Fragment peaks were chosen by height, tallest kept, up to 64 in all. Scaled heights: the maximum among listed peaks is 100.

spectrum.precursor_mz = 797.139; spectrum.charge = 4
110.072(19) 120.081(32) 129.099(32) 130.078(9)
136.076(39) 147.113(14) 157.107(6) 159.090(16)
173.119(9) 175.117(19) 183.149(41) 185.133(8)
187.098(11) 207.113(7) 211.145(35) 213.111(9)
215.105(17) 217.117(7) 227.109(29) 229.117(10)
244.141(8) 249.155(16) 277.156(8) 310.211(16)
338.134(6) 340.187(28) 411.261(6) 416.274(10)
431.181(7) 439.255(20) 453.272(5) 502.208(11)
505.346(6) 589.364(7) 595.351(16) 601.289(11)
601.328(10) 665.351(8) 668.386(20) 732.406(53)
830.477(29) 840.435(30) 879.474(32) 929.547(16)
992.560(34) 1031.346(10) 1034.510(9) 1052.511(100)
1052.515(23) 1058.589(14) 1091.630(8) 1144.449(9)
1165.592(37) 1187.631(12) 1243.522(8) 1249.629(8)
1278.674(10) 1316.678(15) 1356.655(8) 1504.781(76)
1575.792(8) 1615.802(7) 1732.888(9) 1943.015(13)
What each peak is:
175.117 → y1 +R
668.386 → y5
840.435 → y7 +GD
1052.511 → y9 +PD
1165.592 → y10 +L
1278.674 → y11 +I
1504.781 → y13 +PE
1732.888 → y15 +VE
1943.015 → y17 +PI
1031.346 → b9
1144.449 → b10 +I
1243.522 → b11 +V
157.107 → y1-H2O
1034.510 → y9-H2O
1615.802 → y14-H2O
207.113 → a2
310.211 → internal IVP
340.187 → internal PEI
439.255 → internal PIVE
453.272 → internal PEIL
665.351 → internal PIVEPE
110.072 → imm H
136.076 → imm Y
Top candidate: YASIC(+45.99)QM(+15.99)N(+0.98)GIVPIVEPEILPDGDHDLKR (confidence 80%) / YASIC(+45.99)Q(+0.98)M(+15.99)NGIVPIVEPEILPDGDHDLKR (confidence 10%)
The peaks do not settle the modification site.
Protein: Fructose-bisphosphate aldolase (Q76BD9); Precursor neutral mass: 3184.527 Da

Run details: Sample species: Acipenser baerii. Proteomic characterisation of seminal plasma from mature male Siberian sturgeon after hormone-induced spermiation, combining gel-free LC-MS/MS with 2DE and blue native/SDS-PAGE. There are no experimental groups; six males were sampled and each sample was acquired over several MS1 scan ranges. The peptides come from proteins digested with trypsin. The spectra were recorded on Orbitrap Exploris 480.